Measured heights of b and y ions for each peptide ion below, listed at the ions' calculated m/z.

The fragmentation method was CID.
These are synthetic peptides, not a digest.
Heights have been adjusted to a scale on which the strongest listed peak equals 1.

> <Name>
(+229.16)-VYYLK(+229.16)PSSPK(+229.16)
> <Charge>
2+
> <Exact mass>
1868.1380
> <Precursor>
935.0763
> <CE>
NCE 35
329.239 = 0.070 (b1)
376.276 = 0.050 (y1)
473.328 = 0.290 (y2)
492.302 = 0.120 (b2)
551.355 = 0.050 (y6 2+)
560.361 = 0.060 (y3)
563.357 = 0.050 (b5 2+)
607.897 = 0.040 (y7 2+)
647.393 = 0.050 (y4)
655.365 = 0.240 (b3)
689.429 = 0.100 (y8 2+)
698.916 = 0.040 (b8 2+)
744.445 = 1.000 (y5)
768.449 = 0.170 (b4)
770.961 = 0.270 (y9 2+)
1101.703 = 0.230 (y6)
1125.707 = 0.820 (b5)
1214.787 = 0.110 (y7)
1222.760 = 0.010 (b6)
1309.792 = 0.040 (b7)
1377.851 = 0.100 (y8)
1396.824 = 0.090 (b8)
1540.914 = 0.120 (y9)

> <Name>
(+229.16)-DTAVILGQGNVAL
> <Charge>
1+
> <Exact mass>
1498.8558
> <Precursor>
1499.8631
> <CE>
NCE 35
446.245 = 0.040 (b2)
473.272 = 0.020 (y5)
517.282 = 0.200 (b3)
616.350 = 0.500 (b4)
729.434 = 0.670 (b5)
771.436 = 0.030 (y8)
842.518 = 0.660 (b6)
884.520 = 0.020 (y9)
899.540 = 0.190 (b7)
1027.599 = 0.370 (b8)
1084.620 = 0.150 (b9)
1155.673 = 0.010 (y12)
1198.663 = 0.590 (b10)
1297.731 = 1.000 (b11)
1368.768 = 0.720 (b12)

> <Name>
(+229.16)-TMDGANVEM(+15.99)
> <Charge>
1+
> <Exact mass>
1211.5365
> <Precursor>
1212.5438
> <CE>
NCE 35
462.258 = 0.050 (b2)
577.285 = 0.820 (b3)
579.244 = 0.010 (y5)
634.307 = 0.040 (b4)
636.266 = 0.010 (y6)
705.344 = 0.150 (b5)
819.387 = 0.340 (b6)
882.333 = 0.030 (y8)
918.455 = 0.660 (b7)
1047.498 = 1.000 (b8)

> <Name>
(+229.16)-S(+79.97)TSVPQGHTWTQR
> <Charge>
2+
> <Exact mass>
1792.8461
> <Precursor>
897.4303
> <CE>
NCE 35
303.178 = 0.010 (y2)
397.169 = 0.040 (b1)
404.225 = 0.030 (y3)
498.216 = 0.020 (b2)
555.776 = 0.020 (y9 2+)
585.248 = 0.020 (b3)
590.305 = 0.040 (y4)
605.310 = 0.020 (y10 2+)
684.317 = 0.080 (b4)
691.352 = 0.070 (y5)
699.350 = 0.010 (y12 2+)
781.369 = 0.040 (b5)
810.374 = 0.020 (b12 2+)
828.411 = 0.170 (y6)
885.433 = 0.050 (y7)
909.428 = 0.020 (b6)
966.450 = 0.020 (b7)
1013.491 = 0.010 (y8)
1103.508 = 0.030 (b8)
1110.544 = 1.000 (y9)
1209.612 = 0.090 (y10)
1296.644 = 0.050 (y11)
1397.692 = 0.070 (y12)
1619.742 = 0.020 (b12)

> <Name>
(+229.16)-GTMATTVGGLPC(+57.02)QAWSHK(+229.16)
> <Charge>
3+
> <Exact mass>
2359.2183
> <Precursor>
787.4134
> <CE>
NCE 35
257.171 = 0.020 (y2 2+)
300.687 = 0.030 (y3 2+)
376.276 = 0.280 (y1)
393.727 = 0.080 (y4 2+)
429.245 = 0.030 (y5 2+)
493.274 = 0.020 (y6 2+)
513.335 = 0.210 (y2)
519.280 = 0.060 (b3)
573.290 = 0.020 (y7 2+)
590.317 = 0.110 (b4)
600.367 = 0.400 (y3)
621.816 = 1.000 (y8 2+)
678.358 = 0.020 (y9 2+)
691.365 = 0.080 (b5)
706.869 = 0.060 (y10 2+)
735.380 = 0.130 (y11 2+)
792.412 = 0.080 (b6)
835.438 = 0.050 (y13 2+)
857.483 = 0.200 (y5)
885.962 = 0.020 (y14 2+)
891.481 = 0.170 (b7)
921.480 = 0.020 (y15 2+)
948.502 = 0.080 (b8)
985.542 = 0.040 (y6)
992.982 = 0.060 (b17 2+)
1005.524 = 0.420 (b9)
1037.524 = 0.020 (y17 2+)
1118.608 = 0.750 (b10)
1145.572 = 0.050 (y7)
1242.625 = 0.410 (y8)
1375.691 = 0.020 (b12)
1469.752 = 0.020 (y11)
1574.787 = 0.040 (b14)
1760.866 = 0.010 (b15)

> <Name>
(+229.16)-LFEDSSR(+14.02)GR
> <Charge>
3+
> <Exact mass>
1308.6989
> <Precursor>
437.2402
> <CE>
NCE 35
175.119 = 0.020 (y1)
232.140 = 0.040 (y2)
245.148 = 0.010 (y4 2+)
288.664 = 1.000 (y5 2+)
343.254 = 0.040 (b1)
346.178 = 0.230 (y6 2+)
402.257 = 0.010 (y3)
410.699 = 0.020 (y7 2+)
484.233 = 0.050 (y8 2+)
490.323 = 0.070 (b2)
539.790 = 0.010 (b7 2+)
568.301 = 0.060 (b8 2+)
576.321 = 0.100 (y5)
619.365 = 0.130 (b3)
734.392 = 0.450 (b4)

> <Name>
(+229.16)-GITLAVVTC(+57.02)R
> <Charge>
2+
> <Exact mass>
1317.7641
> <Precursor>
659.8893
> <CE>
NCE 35
287.192 = 0.280 (b1)
335.150 = 0.060 (y2)
400.276 = 0.320 (b2)
436.197 = 0.120 (y3)
501.323 = 0.300 (b3)
535.266 = 0.200 (y4)
614.407 = 1.000 (b4)
634.334 = 0.190 (y5)
685.445 = 0.710 (b5)
705.371 = 0.390 (y6)
784.513 = 0.890 (b6)
818.455 = 0.290 (y7)
883.581 = 0.760 (b7)
919.503 = 0.730 (y8)
984.629 = 0.200 (b8)
1032.587 = 0.150 (y9)
1144.660 = 0.070 (b9)

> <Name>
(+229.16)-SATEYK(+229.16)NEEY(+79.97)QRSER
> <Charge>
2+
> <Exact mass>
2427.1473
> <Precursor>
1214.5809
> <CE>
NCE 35
388.239 = 0.030 (b2)
391.194 = 0.100 (y3)
489.287 = 0.060 (b3)
547.295 = 0.020 (y4)
618.330 = 0.430 (b4)
626.851 = 0.020 (b7 2+)
675.353 = 0.030 (y5)
781.393 = 0.090 (b5)
824.388 = 0.010 (y10 2+)
877.408 = 0.030 (b10 2+)
905.920 = 0.070 (y11 2+)
918.383 = 0.490 (y6)
941.437 = 0.020 (b11 2+)
970.441 = 0.130 (y12 2+)
1019.488 = 0.050 (b12 2+)
1020.965 = 0.110 (y13 2+)
1047.426 = 0.300 (y7)
1056.484 = 0.210 (y14 2+)
1063.004 = 0.080 (b13 2+)
1127.525 = 1.000 (b14 2+)
1138.651 = 0.590 (b6)
1176.468 = 0.170 (y8)
1252.694 = 0.300 (b7)
1290.511 = 0.110 (y9)
1381.736 = 0.660 (b8)
1510.779 = 0.450 (b9)
1647.769 = 0.040 (y10)
1753.809 = 0.060 (b10)
1810.832 = 0.160 (y11)
1881.867 = 0.040 (b11)
1939.875 = 0.010 (y12)